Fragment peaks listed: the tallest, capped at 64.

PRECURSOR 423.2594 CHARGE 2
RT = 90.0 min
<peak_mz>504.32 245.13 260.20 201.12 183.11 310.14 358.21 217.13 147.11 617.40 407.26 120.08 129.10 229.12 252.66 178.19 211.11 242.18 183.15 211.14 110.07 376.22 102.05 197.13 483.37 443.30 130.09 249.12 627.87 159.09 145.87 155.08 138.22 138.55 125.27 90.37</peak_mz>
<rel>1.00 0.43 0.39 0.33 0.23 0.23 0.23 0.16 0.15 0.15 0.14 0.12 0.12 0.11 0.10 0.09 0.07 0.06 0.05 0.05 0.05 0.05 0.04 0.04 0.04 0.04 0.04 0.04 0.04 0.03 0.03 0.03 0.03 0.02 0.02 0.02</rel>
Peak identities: 147.11: y1 +K, 260.20: y2 +L, 407.26: y3 +F, 504.32: y4 +P, 252.66: y4++, 617.40: y5 +I, 229.12: b2 +EV, 129.10: y1-H2O, 130.09: y1-NH3, 242.18: y2-H2O, 211.11: b2-H2O, 102.05: a1, 201.12: a2, 183.15: internal IP-CO, 211.14: internal IP, 217.13: internal PF-CO, 245.13: internal PF, 358.21: internal IPF, 120.08: imm F
Call: EVIPFLK
Certainty: 0.99
Could also be: none
Modified residues: none | Monoisotopic mass: 844.5058 Da | Precursor error: -1.9 ppm | Share of listed intensity explained: 78% | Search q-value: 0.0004 | Residues the ladder does not order: E1-V2

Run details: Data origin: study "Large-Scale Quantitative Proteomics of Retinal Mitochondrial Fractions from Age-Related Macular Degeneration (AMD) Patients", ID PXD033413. Material from Homo sapiens was analysed. Sample conditions: material: retinal pigment epithelium, organelle-enriched fraction; clinical group: no AMD (Minnesota Grading System stage 1). Proteolytic enzyme: trypsin. Analysis was carried out on Orbitrap Fusion Lumos.